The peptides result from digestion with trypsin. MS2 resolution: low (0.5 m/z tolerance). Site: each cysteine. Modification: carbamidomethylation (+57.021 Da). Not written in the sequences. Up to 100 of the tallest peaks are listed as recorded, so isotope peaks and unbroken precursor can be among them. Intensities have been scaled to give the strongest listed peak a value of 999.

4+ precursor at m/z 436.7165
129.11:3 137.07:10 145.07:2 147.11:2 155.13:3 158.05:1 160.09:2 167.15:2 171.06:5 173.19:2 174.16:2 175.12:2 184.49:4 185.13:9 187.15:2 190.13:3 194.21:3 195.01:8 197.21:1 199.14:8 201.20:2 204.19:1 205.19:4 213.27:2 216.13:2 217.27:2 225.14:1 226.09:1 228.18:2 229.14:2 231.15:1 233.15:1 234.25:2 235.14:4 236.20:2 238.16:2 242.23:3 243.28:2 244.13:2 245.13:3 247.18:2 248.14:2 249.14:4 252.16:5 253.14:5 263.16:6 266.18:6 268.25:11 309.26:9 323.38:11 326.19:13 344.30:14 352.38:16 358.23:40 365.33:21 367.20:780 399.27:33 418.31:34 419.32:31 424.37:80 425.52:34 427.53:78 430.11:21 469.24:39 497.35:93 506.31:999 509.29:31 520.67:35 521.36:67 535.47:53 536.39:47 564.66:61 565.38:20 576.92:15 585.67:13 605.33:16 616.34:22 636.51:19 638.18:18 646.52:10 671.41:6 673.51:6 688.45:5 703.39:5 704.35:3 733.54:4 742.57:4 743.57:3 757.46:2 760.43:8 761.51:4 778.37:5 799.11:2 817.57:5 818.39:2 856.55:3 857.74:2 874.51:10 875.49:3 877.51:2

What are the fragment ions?
399.27 is y_3 +VDR(+10.01); 535.47 is y_4 +K(+8.01); 367.20 is y_6++ +PT; 521.36 is y_9++ +GK(+8.01)D; 469.24 is b_5; 616.34 is b_6 +F; 506.31 is b_10++; 497.35 is b_10-H2O++

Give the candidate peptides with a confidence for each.
HGGGCFSGK(+8.01)DPTK(+8.01)VDR(+10.01) - secure

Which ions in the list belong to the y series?
y3, y4, y6 and y9.

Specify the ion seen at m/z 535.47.
The peak at m/z 535.47 is assigned to y_4, which represents the last 4 residues (KVDR), charge 1+.